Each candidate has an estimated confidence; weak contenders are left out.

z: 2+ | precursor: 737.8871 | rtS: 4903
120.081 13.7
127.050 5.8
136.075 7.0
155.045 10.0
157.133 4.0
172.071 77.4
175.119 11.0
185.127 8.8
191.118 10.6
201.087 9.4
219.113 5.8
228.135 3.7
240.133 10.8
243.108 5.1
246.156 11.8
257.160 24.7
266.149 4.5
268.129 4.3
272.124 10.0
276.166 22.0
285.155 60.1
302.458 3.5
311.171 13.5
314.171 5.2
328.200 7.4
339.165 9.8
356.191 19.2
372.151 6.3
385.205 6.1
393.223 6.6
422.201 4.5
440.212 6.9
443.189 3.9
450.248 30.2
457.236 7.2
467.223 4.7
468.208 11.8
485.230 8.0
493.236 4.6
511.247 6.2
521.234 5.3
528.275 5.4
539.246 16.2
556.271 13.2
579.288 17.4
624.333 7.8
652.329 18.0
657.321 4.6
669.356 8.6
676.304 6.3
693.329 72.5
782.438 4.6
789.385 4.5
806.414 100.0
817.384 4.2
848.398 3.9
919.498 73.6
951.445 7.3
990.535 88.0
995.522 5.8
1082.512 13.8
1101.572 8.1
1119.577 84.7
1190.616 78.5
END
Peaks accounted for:
  175.119 y_1 +R
  246.156 y_2 +A
  393.223 y_3 +F
  450.248 y_4 +G
  579.288 y_5 +E
  693.329 y_6 +N
  806.414 y_7 +L
  919.498 y_8 +L
  990.535 y_9 +A
  1119.577 y_10 +E
  1190.616 y_11 +A
  172.071 b_2 +GN
  285.155 b_3 +I
  356.191 b_4 +A
  485.230 b_5 +E
  556.271 b_6 +A
  669.356 b_7 +L
  782.438 b_8 +L
  676.304 y_6-NH3
  789.385 y_7-NH3
  1101.572 y_10-H2O
  155.045 b_2-NH3
  268.129 b_3-NH3
  339.165 b_4-NH3
  467.223 b_5-H2O
  468.208 b_5-NH3
  539.246 b_6-NH3
  652.329 b_7-NH3
  257.160 a_3
  328.200 a_4
  457.236 a_5
  528.275 a_6
  157.133 IA-CO internal
  185.127 IA internal
  191.118 FA-CO internal
  201.087 AE internal
  219.113 FA internal
  228.135 NI internal
  272.124 AEA internal
  314.171 IAE internal
  385.205 IAEA internal
  120.081 imm(F)
Possible peptides:
1. GNIAEALLNEGFAR - 0.99
Modified residues: none
Formula: C64H103N19O21
Monoisotopic mass: 1473.7576 Da
Error: +1.4 ppm
Cleavages seen: 12 of 13
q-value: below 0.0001
Observed mass: 1473.760 Da

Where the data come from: Sample species: Nasonia vitripennis. Proteins were proteolysed with trypsin. Run on Q Exactive HF.